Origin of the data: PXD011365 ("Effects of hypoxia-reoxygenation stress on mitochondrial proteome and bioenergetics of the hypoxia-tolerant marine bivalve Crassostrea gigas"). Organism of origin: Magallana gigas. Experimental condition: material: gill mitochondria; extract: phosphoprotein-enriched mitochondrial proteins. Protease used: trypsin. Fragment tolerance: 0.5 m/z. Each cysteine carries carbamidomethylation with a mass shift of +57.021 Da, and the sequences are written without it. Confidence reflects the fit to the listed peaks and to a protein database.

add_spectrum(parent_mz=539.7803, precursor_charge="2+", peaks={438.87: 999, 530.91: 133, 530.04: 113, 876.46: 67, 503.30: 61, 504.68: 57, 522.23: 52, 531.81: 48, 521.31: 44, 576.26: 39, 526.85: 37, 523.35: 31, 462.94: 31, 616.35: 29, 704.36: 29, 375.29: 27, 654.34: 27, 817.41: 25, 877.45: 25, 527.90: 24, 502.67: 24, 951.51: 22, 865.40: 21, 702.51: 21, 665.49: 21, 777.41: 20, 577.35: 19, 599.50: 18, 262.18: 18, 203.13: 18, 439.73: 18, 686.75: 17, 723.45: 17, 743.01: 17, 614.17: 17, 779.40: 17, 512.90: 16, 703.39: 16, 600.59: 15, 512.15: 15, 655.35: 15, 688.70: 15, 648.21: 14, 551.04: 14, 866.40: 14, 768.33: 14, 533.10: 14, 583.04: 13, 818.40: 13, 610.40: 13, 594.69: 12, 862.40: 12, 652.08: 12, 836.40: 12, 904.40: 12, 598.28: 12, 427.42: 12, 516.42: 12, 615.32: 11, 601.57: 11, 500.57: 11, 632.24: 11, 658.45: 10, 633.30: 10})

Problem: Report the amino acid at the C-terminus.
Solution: Residue: arginine (R).

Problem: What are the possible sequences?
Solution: SDPYLQISR
How sure: 99%

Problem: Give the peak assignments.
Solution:
375.29  y3
438.87  y7^2
503.30  y4
530.91  precursor-18^2
576.26  b5
577.35  b5 M+1
616.35  y5
704.36  b6
817.41  b7
818.40  b7 M+1

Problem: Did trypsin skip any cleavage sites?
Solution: Missed sites: 0.

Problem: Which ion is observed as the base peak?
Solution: Ion y7^2 is the peak at m/z 438.87: the last 7 residues (PYLQISR), charge 2+.

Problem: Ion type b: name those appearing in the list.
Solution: b5, b6 and b7.

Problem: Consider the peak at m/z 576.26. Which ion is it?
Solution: The ion b5 gives the peak at m/z 576.26; it corresponds to the first 5 residues (SDPYL), charge 1+.